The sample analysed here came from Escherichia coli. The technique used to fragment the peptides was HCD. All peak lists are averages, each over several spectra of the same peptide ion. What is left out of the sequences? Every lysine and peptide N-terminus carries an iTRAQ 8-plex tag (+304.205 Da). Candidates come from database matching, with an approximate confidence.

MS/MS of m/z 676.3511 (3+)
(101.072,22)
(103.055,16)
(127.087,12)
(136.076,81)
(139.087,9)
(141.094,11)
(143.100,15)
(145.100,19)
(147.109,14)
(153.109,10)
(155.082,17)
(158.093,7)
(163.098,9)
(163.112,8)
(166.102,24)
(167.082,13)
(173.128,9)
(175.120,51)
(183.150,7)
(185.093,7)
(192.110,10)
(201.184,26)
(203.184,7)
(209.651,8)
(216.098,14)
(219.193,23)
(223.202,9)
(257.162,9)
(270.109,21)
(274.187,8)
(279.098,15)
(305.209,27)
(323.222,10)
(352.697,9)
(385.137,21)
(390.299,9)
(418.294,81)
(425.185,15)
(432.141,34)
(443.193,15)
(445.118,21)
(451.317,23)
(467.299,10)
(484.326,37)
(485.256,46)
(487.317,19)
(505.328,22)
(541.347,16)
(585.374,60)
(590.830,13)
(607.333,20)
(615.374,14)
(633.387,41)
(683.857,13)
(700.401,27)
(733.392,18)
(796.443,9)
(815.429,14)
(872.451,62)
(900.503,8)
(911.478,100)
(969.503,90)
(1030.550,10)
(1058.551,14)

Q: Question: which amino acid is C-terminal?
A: Arginine, R.

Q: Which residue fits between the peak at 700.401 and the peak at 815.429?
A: The gap amounts to 115.028; the matching residue is aspartate (D) at residue mass 115.027.

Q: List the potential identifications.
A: LSQYDFPGDDTPIVR 99%

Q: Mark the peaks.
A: 101.072 -> Q immonium | 127.087 -> internal PG-CO | 136.076 -> Y immonium | 155.082 -> internal PG | 158.093 -> y1-NH3+ | 175.120 -> y1+ | 216.098 -> internal SQ | 257.162 -> y2-NH3+ | 270.109 -> internal PGD | 274.187 -> y2+ | 279.098 -> internal YD | 305.209 -> cleaved tag | 385.137 -> internal PGDD | 390.299 -> a1+ | 418.294 -> b1+ | 467.299 -> y4-NH3+ | 484.326 -> y4+ | 485.256 -> y9++ | 487.317 -> b2-H2O+ | 505.328 -> b2+ | 585.374 -> y5+ | 615.374 -> b3-H2O+ | 633.387 -> b3+ | 700.401 -> y6+ | 815.429 -> y7+ | 872.451 -> y8+ | 911.478 -> b5+ | 969.503 -> y9+ | 1030.550 -> a6+ | 1058.551 -> b6+

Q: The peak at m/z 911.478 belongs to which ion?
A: It is b5+ at m/z 911.478: the first 5 residues (LSQYD), charge 1+.

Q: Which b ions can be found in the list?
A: b1, b2, b3, b5 and b6.

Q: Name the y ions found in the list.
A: y1, y2, y4, y5, y6, y7, y8 and y9.

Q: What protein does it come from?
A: Elongation factor Tu 2 (tufB, P0CE48), residues 158 to 172; number of other genes with the same peptide: 1.